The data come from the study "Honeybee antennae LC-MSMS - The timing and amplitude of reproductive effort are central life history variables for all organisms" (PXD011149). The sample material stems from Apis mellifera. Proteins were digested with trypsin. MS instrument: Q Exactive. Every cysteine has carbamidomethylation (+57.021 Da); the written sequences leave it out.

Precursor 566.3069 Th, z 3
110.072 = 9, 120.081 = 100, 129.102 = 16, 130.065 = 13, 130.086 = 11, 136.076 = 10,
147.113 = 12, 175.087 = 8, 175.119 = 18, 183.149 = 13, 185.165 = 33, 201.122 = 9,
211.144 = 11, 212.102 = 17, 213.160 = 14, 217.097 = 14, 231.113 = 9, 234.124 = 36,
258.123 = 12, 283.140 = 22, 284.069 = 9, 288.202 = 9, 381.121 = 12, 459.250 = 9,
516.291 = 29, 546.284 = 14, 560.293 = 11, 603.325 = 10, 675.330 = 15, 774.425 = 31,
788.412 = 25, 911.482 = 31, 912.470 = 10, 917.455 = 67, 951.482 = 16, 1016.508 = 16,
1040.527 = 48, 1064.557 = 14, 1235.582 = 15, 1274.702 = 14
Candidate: QFFPILNEAGNILAK, carrying a sodium ion in place of a proton (+21.982 Da) at an undetermined site (40%); or none of these (60%)
Observed mass: 1695.899 Da
Fragment matches: 147.113 (y1) | 951.482 (y9) | 1064.557 (y10) | 1274.702 (y12) | 129.102 (y1-H2O) | 130.086 (y1-NH3) | 201.122 (y2-NH3) | 258.123 (b2-H2O) | 1235.582 (b11-H2O) | 560.293 (p-H2O^3+) | 120.081 (F immonium)